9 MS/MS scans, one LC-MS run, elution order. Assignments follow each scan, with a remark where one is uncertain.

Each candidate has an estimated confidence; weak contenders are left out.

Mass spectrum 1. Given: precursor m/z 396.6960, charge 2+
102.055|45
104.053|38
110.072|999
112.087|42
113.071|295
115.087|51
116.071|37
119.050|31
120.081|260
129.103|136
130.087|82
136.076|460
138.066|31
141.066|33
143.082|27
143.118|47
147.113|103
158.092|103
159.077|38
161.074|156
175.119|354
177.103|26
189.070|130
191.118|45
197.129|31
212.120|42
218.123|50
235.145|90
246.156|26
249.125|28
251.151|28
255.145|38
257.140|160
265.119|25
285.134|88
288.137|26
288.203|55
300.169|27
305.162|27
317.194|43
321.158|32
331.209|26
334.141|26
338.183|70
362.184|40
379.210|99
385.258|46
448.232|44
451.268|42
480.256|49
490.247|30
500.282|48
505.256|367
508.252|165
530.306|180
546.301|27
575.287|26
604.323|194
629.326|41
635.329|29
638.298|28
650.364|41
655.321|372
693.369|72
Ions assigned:
- 175.119: y1 +R
- 246.156: y2 +A
- 317.194: y3 +A
- 448.232: y4 +M
- 505.256: y5 +G
- 604.323: y6 +V
- 189.070: b2 +GM
- 288.137: b3 +V
- 158.092: y1-NH3
- 300.169: y3-NH3
- 161.074: a2
- 104.053: immonium M
- 112.087: immonium R-NH3
First choice: GMVGMAAR
P(correct): 0.99
Calculated monoisotopic mass: 791.3782 Da
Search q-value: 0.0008

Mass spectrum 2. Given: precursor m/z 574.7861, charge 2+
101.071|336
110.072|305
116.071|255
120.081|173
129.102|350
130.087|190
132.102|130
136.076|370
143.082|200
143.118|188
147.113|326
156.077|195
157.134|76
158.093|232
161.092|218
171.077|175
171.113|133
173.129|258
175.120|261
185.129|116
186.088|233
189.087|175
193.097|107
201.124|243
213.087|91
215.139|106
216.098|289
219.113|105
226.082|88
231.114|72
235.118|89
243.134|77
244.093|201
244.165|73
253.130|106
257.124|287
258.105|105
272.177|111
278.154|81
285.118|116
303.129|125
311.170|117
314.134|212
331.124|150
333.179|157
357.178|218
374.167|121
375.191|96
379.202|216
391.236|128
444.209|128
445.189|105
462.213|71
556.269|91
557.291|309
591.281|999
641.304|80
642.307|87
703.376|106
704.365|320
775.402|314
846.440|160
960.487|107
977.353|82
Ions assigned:
- 147.113: y1 +K
- 278.154: y2 +M
- 379.202: y3 +T
- 591.281: y5 +PD
- 704.365: y6 +L
- 775.402: y7 +A
- 846.440: y8 +A
- 960.487: y9 +N
- 189.087: b2 +ST
- 303.129: b3 +N
- 374.167: b4 +A
- 129.102: y1-H2O
- 130.087: y1-NH3
- 171.077: b2-H2O
- 285.118: b3-H2O
- 161.092: a2
- 257.124: internal NAA
- 314.134: internal PDT
First choice: STNAALPDTMK
P(correct): 0.99
Calculated monoisotopic mass: 1147.5543 Da
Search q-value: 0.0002

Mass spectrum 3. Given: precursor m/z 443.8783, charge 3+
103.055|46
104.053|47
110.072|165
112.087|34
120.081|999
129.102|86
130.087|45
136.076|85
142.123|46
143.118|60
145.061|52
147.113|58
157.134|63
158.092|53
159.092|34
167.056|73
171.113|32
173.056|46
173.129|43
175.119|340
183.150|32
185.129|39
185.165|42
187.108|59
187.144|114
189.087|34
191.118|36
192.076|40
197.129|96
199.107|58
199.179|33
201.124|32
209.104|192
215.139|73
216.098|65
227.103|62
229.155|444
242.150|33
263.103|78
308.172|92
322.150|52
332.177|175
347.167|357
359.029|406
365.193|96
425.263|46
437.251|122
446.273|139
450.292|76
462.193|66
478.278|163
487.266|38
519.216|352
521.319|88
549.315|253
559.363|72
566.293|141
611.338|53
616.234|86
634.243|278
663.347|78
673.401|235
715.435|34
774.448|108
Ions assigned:
- 175.119: y1 +R
- 347.167: y3 +GD
- 462.193: y4 +D
- 519.216: y5 +G
- 634.243: y6 +D
- 209.104: b2 +AH
- 308.172: b3 +V
- 365.193: b4 +G
- 478.278: b5 +L
- 549.315: b6 +A
- 158.092: y1-NH3
- 616.234: y6-H2O
- 521.319: a6
- 143.118: internal GL-CO
- 145.061: internal DG-CO
- 157.134: internal LA-CO
- 171.113: internal GL
- 173.056: internal DG
- 185.129: internal LA
- 242.150: internal GLA
- 263.103: internal FD
- 110.072: immonium H
- 112.087: immonium R-NH3
- 120.081: immonium F
First choice: AHVGLAFDGDGDR
P(correct): 0.99
Calculated monoisotopic mass: 1328.6109 Da
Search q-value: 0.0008

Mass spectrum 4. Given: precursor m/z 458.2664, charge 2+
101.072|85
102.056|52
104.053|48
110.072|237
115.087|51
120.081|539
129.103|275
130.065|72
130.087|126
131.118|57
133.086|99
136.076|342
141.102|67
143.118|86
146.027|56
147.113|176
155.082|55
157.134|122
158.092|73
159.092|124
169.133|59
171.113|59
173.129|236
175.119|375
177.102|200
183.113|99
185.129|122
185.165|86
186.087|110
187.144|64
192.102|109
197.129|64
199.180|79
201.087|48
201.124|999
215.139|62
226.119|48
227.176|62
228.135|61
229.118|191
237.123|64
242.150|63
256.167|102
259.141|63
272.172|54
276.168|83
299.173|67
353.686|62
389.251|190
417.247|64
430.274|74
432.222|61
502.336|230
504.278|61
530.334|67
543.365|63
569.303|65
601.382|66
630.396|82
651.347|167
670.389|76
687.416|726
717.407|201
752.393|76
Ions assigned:
- 175.119: y1 +R
- 276.168: y2 +T
- 389.251: y3 +I
- 502.336: y4 +I
- 630.396: y5 +Q
- 687.416: y6 +G
- 229.118: b2 +DL
- 158.092: y1-NH3
- 259.141: y2-NH3
- 670.389: y6-NH3
- 201.124: a2
- 299.173: internal LGQ
- 101.072: immonium Q
First choice: DLGQIITR
P(correct): 0.99
Calculated monoisotopic mass: 914.5185 Da
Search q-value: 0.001

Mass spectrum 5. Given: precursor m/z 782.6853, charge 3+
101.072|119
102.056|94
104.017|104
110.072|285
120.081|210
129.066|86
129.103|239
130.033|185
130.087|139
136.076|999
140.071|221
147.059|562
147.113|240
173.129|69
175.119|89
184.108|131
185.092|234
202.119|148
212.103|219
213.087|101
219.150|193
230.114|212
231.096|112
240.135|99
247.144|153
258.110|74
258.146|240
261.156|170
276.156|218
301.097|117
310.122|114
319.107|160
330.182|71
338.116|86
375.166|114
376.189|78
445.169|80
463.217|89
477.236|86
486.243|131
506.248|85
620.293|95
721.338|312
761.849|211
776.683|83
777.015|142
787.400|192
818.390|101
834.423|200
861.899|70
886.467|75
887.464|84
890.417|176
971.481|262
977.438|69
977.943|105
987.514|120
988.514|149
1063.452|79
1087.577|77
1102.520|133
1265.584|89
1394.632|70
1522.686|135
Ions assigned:
- 147.113: y1 +K
- 276.156: y2 +E
- 506.248: y4 +TE
- 620.293: y5 +N
- 721.338: y6 +T
- 834.423: y7 +I
- 971.481: y8 +H
- 486.243: y8++
- 1102.520: y9 +M
- 1265.584: y10 +Y
- 1394.632: y11 +E
- 1522.686: y13 +GA
- 761.849: y13++
- 818.390: y14++ +I
- 861.899: y15++ +S
- 890.417: y16++ +G
- 977.438: y17++ +C(+71.04)
- 230.114: b2 +QT
- 129.103: y1-H2O
- 130.087: y1-NH3
- 258.146: y2-H2O
- 477.236: y8-H2O++
- 212.103: b2-H2O
- 213.087: b2-NH3
- 375.166: b3-H2O
- 1063.452: b10-H2O
- 101.072: a1
- 202.119: a2
- 776.683: prec-H2O+++
- 777.015: prec-NH3+++
- 129.066: internal GA
- 231.096: internal TE
- 258.110: internal GAE
- 301.097: internal C(+71.04)GS-H2O
- 310.122: internal YC(+71.04)-CO
- 319.107: internal C(+71.04)GS
- 338.116: internal YC(+71.04)
- 102.056: immonium E
- 110.072: immonium H
- 136.076: immonium Y
- 977.943: y17++ 13C
First choice: QTYC(+71.04)GSIGAEYMHITNTEEK
P(correct): 0.99
Calculated monoisotopic mass: 2345.0304 Da
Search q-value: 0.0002

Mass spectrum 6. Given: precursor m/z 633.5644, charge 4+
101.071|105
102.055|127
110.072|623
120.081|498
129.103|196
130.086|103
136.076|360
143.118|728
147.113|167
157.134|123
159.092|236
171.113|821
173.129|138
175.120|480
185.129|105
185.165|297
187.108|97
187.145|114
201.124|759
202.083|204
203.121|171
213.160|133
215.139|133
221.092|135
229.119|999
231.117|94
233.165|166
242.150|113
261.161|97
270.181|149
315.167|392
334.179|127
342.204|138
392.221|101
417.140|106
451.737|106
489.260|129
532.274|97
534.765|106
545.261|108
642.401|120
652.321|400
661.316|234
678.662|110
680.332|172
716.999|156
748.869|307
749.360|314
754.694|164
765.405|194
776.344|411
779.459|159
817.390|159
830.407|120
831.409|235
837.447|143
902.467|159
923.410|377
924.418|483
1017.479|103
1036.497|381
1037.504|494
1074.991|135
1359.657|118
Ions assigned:
- 175.120: y1 +R
- 489.260: y3 +WQ
- 652.321: y4 +Y
- 765.405: y5 +I
- 902.467: y6 +H
- 451.737: y6++
- 1359.657: y11
- 680.332: y11++
- 748.869: y12++ +H
- 817.390: y13++ +H
- 545.261: y13+++
- 1017.479: y16++ +WDV
- 678.662: y16+++
- 1074.991: y17++ +D
- 716.999: y17+++
- 754.694: y18+++ +L
- 171.113: b2 +VA
- 270.181: b3 +V
- 143.118: a2
- 417.140: internal DWD
- 101.071: immonium Q
- 110.072: immonium H
- 136.076: immonium Y
- 159.092: immonium W
First choice: VAVLDWDVHHGNGTQHIYWQR
P(correct): 0.50
Other possibilities: VAVIDWDVHHGNGTQHIYWQR (confidence 0.50)

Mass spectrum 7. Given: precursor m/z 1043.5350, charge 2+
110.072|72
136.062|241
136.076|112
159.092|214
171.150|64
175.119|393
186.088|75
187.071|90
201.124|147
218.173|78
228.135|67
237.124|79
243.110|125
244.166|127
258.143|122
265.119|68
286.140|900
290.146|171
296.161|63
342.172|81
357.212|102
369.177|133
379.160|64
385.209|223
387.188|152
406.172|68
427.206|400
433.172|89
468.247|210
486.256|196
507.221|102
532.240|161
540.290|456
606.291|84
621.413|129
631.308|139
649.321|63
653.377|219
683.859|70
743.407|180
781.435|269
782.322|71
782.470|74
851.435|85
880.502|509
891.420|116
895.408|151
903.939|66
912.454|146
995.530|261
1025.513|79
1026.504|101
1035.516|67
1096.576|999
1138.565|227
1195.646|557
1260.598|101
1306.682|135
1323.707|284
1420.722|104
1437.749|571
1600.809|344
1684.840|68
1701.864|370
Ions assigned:
- 175.119: y1 +R
- 290.146: y2 +D
- 427.206: y3 +H
- 540.290: y4 +L
- 653.377: y5 +I
- 781.435: y6 +Q
- 880.502: y7 +V
- 995.530: y8 +D
- 1096.576: y9 +T
- 1195.646: y10 +V
- 1323.707: y11 +Q
- 1437.749: y12 +N
- 1600.809: y13 +Y
- 1701.864: y14 +T
- 851.435: y14++
- 187.071: b2 +AD
- 286.140: b3 +V
- 385.209: b4 +V
- 486.256: b5 +T
- 649.321: b6 +Y
- 891.420: b8 +NQ
- 1306.682: y11-NH3
- 1420.722: y12-NH3
- 1684.840: y14-NH3
- 468.247: b5-H2O
- 631.308: b6-H2O
- 258.143: a3
- 357.212: a4
- 201.124: internal VT
- 228.135: internal QV
- 237.124: internal TY-CO
- 243.110: internal NQ
- 265.119: internal TY
- 379.160: internal TYN
- 406.172: internal YNQ
- 507.221: internal TYNQ
- 110.072: immonium H
- 136.076: immonium Y
First choice: ADVVTYNQVTDVQILHDR
P(correct): 0.99
Calculated monoisotopic mass: 2085.0491 Da
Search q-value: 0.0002

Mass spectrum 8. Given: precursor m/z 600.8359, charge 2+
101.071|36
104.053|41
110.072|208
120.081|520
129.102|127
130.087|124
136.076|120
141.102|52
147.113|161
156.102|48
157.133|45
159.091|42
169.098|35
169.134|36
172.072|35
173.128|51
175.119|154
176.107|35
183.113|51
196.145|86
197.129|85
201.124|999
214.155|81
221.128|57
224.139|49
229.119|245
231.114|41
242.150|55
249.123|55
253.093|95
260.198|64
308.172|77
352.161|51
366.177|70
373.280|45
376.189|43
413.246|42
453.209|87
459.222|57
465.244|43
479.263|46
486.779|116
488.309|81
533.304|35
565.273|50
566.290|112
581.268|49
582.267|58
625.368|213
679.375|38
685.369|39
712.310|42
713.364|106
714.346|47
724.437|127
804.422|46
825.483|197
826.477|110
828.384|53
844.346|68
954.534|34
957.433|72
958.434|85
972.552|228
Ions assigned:
- 147.113: y1 +K
- 260.198: y2 +L
- 373.280: y3 +I
- 488.309: y4 +D
- 625.368: y5 +H
- 724.437: y6 +V
- 825.483: y7 +T
- 413.246: y7++
- 972.552: y8 +F
- 486.779: y8++
- 229.119: b2 +DI
- 376.189: b3 +F
- 713.364: b6 +TVH
- 828.384: b7 +D
- 129.102: y1-H2O
- 130.087: y1-NH3
- 954.534: y8-H2O
- 459.222: b4-H2O
- 201.124: a2
- 685.369: a6
- 221.128: internal FT-CO
- 231.114: internal FT-H2O
- 249.123: internal FT
- 253.093: internal HD
- 352.161: internal VHD
- 366.177: internal HDI
- 453.209: internal TVHD
- 465.244: internal VHDI
- 479.263: internal HDIL
- 110.072: immonium H
- 120.081: immonium F
First choice: DIFTVHDILK
P(correct): 0.99
Calculated monoisotopic mass: 1199.6550 Da
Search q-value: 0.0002

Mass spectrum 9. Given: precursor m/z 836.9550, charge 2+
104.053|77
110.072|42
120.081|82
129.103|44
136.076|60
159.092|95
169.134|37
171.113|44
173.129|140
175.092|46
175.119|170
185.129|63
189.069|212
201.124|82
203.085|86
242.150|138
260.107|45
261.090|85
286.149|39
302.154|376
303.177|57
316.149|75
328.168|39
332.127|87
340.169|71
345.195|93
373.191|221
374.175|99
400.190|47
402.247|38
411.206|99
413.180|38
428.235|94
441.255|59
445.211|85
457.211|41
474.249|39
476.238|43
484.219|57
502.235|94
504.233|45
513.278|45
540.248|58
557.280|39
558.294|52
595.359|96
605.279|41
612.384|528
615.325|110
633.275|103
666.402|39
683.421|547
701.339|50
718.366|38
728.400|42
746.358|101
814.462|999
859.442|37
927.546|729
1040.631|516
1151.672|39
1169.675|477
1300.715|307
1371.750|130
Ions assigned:
- 175.119: y1 +R
- 303.177: y2 +Q
- 402.247: y3 +V
- 612.384: y5 +PL
- 683.421: y6 +A
- 814.462: y7 +M
- 927.546: y8 +I
- 1040.631: y9 +L
- 1169.675: y10 +E
- 1300.715: y11 +M
- 1371.750: y12 +A
- 189.069: b2 +MG
- 302.154: b3 +L
- 373.191: b4 +A
- 504.233: b5 +M
- 633.275: b6 +E
- 746.358: b7 +L
- 859.442: b8 +I
- 286.149: y2-NH3
- 595.359: y5-NH3
- 1151.672: y10-H2O
- 345.195: a4
- 476.238: a5
- 605.279: a6
- 718.366: a7
- 171.113: internal GL
- 175.092: internal AM-CO
- 185.129: internal LA
- 203.085: internal AM
- 242.150: internal GLA
- 261.090: internal ME
- 332.127: internal AME
- 374.175: internal MEL
- 445.211: internal LAME
- 104.053: immonium M
First choice: MGLAMELIMAPLVQR
P(correct): 0.99
Calculated monoisotopic mass: 1671.8874 Da
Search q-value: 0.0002

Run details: The peptides result from digestion with trypsin. MS instrument: Q Exactive.